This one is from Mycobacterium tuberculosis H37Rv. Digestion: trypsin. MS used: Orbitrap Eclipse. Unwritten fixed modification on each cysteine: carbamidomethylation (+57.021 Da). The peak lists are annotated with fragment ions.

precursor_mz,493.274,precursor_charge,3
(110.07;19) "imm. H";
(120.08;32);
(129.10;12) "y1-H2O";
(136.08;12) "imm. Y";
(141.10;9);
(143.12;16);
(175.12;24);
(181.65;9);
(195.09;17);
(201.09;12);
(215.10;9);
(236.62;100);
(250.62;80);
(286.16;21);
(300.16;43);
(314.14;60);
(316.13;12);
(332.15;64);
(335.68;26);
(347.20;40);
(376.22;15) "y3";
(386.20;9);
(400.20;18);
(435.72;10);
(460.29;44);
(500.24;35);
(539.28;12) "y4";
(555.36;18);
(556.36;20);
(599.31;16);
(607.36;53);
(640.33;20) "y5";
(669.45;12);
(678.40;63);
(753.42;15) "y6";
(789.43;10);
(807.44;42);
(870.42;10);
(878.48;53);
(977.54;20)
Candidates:
1) M[Oxidation]LLHTILTYTQK (0.90)
Modifications: oxidation on M1; Molecular formula: C67H112N16O19S; Calculated monoisotopic mass: 1476.8010 Da; Matched intensity: 9%; Bonds covered: 4 of 11; Taxon: Mycobacterium tuberculosis
Another precursor seems to contribute: HGHPAVAEAFLATR, charge 3, m/z 492.93; its peaks: y1 175.12, b2 195.09, b3 332.15, y3 347.20, y4 460.29, b5 500.24, y5 607.36, y6 678.40, y7 807.44, b9 870.42, y8 878.48, y9 977.54